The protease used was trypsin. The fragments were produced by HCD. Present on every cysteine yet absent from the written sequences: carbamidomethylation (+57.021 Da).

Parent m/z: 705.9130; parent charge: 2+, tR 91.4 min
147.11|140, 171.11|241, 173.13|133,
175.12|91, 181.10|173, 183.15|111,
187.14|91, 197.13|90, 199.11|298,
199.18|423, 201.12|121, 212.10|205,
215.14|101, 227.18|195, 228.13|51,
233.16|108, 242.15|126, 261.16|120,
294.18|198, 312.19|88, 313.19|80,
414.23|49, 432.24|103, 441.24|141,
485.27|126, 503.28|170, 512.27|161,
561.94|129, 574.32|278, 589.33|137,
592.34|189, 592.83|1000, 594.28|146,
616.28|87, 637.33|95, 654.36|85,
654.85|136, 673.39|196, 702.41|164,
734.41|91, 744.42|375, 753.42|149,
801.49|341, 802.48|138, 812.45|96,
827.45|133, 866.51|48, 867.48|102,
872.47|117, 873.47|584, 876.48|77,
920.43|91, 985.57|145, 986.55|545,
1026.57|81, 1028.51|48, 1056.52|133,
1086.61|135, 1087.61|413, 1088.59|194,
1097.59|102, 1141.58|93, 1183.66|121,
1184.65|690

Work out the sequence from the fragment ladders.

The uncharged mass of the precursor at m/z 705.9130 (2+) is 1409.811 Da.

Reading the y ions from the C-terminus, with water plus a proton (19.018) as the start:
y1 147.11: +128.09 = K
y? 432.24: +285.13 = a gap consistent with E + R, or V + W
y? 503.28: +71.04 = A
y? 574.32: +71.04 = A
y? 673.39: +99.07 = V
y? 744.42: +71.03 = A
y? 873.47: +129.05 = E
y? 986.55: +113.08 = L/I
y? 1087.61: +101.06 = T
y? 1184.65: +97.04 = P
Between the last y ion and the whole peptide (MH+): 226.17 = possibly L/I + L/I

These singly charged ions give only part of the sequence: [226.17]PTLEAVAA[285.13]K. L is written for L/I.

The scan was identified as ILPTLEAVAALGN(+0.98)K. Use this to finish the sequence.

226.17 Da is IL, whose residues add up to 226.168.
285.13 Da is LGN(+0.98), whose residues add up to 285.132.
The whole peptide comes to 1409.813 Da, against 1409.811 measured.

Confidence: almost certain, 99%
Marked peaks: 147.11 y1, 171.11 int. AV, 181.10 int. PT-H2O, 187.14 int. TL-CO, 197.13 int. TL-H2O, 199.11 int. PT, 199.18 a2, 215.14 int. TL, 227.18 b2, 242.15 int. AVA, 294.18 int. LPT-H2O, 312.19 int. LPT, 313.19 int. AVAA, 414.23 y4-H2O, 432.24 y4, 441.24 int. PTLE, 485.27 y10-NH3²⁺, 503.28 y5, 512.27 int. PTLEA, 574.32 y6, 592.83 y12²⁺, 673.39 y7, 744.42 y8, 873.47 y9, 986.55 y10, 1087.61 y11, 1184.65 y12